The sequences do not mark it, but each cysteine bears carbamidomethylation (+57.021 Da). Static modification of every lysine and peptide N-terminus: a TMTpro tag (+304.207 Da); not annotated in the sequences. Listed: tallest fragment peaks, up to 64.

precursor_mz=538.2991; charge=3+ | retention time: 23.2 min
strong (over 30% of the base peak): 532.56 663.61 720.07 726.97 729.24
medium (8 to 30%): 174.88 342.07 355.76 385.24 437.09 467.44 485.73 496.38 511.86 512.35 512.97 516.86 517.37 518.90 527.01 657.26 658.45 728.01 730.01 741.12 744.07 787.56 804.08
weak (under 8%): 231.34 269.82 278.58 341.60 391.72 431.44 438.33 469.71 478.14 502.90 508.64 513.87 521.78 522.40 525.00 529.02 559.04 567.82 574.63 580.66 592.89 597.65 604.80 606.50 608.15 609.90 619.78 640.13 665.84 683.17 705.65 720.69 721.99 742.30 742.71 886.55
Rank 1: RHEVEQQNIR
Estimated confidence: 98%
Modified residues: only the fixed ones
Elemental formula: C61[13C]7H114N22[15N]2O21
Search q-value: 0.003
Order taken from the database: R1-E3
Fragment assignments:
658.45 y5
787.56 y6
886.55 y7
606.50 b7++
663.61 b8++
720.07 b9++
512.35 y4-H2O
532.56 prec-H2O+++

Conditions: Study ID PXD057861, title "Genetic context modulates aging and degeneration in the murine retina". The analysed material came from Mus musculus. Digestion of the proteins employed trypsin. Recorded with CID fragmentation (instrument: Orbitrap Eclipse). MS2 resolution: low (0.5 m/z tolerance).